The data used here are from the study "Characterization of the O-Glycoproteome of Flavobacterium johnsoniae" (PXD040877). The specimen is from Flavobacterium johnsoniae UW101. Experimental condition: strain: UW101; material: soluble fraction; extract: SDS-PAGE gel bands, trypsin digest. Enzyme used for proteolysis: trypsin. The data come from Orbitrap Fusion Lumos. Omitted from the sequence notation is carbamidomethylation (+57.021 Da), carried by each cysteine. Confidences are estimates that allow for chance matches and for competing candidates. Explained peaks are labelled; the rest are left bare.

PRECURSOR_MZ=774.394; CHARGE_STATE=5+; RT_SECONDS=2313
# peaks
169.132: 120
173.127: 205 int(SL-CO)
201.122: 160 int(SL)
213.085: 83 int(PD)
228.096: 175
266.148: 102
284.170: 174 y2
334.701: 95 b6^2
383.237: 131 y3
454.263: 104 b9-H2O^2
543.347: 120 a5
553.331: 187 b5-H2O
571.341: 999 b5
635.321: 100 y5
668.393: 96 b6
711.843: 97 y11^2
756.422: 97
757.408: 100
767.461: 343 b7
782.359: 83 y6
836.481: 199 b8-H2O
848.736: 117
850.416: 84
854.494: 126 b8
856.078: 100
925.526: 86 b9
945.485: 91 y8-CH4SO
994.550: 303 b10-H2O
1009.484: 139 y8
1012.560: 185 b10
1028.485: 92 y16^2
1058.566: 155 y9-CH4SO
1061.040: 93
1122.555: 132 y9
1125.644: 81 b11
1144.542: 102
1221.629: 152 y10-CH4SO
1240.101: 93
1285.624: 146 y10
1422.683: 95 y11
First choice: KLESLPVSASILSPDM[Oxidation]KIEDYIHYLNLM[Oxidation]HDVHK
Probability correct: 99%
Other candidates: none
Theoretical neutral mass: 3866.9587 Da; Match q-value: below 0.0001